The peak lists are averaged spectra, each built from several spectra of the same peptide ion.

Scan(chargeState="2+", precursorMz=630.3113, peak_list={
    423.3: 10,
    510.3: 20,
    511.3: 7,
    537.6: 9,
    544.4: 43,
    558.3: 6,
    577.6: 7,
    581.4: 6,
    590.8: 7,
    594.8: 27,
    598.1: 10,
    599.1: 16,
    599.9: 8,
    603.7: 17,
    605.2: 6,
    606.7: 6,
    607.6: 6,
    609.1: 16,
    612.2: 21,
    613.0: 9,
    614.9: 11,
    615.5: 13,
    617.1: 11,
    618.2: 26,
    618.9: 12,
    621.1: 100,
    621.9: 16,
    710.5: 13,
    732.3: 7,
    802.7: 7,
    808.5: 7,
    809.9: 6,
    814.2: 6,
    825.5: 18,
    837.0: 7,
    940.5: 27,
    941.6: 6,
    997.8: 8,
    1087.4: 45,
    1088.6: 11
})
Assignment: ATFDDSISYLK
How sure: 99%
Mods: none
Share of listed intensity explained: 55%
Cleavages seen: 7 of 10
Organism: Schizosaccharomyces pombe
Fragment annotation:
* 423.3 = y3
* 510.3 = y4
* 511.3 = y4 isotope
* 544.4 = y9²⁺
* 594.8 = y10²⁺
* 621.1 = precursor-H2O²⁺
* 710.5 = y6
* 732.3 = b7-H2O
* 808.5 = y7-NH3
* 825.5 = y7
* 940.5 = y8
* 941.6 = y8 isotope
* 1087.4 = y9
* 1088.6 = y9 isotope

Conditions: Sample origin: Schizosaccharomyces pombe. Which fragmentation method? CID. Fragment tolerance: 0.5 m/z.